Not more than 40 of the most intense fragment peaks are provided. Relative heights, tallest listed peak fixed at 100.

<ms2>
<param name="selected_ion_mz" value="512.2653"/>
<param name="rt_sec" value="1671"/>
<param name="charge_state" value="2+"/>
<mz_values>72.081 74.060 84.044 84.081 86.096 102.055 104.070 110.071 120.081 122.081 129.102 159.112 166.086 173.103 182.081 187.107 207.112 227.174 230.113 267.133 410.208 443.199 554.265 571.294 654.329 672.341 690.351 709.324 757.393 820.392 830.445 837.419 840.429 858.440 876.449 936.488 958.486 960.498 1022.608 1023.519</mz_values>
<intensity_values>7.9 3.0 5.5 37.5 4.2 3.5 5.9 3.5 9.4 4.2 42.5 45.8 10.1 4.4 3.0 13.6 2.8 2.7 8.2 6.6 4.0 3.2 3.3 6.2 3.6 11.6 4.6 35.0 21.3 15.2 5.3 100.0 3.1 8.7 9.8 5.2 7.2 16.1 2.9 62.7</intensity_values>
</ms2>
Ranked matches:
#1 SVKGRNDTF (99%)
Precursor error: +1.5 ppm; Matched intensity: 72%; Bonds covered: 5 of 8; Source protein: Transcriptional regulator QRICH1 (QRICH1, Q2TAL8); Position in protein: 716-724; Species: Homo sapiens; Precursor neutral mass: 1022.516 Da; Stretches of unproven order: G4-D7
Assigned peaks:
ion	m/z
imm V	72.081
imm T	74.060
imm K-NH3	84.081
imm F	120.081
a2	159.112
y1	166.086
b2	187.107
y2	267.133
y7-H2O²⁺	410.208
internal GRND	443.199
y6	709.324
b7	757.393
y7-NH3	820.392
a8	830.445
y7	837.419
b8-H2O	840.429
b8	858.440
y8	936.488
parent	1023.519

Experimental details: The study's record names Homo sapiens and Human immunodeficiency virus 1. No protease digestion was performed before the peptides were measured. Instrument used: Q Exactive HF.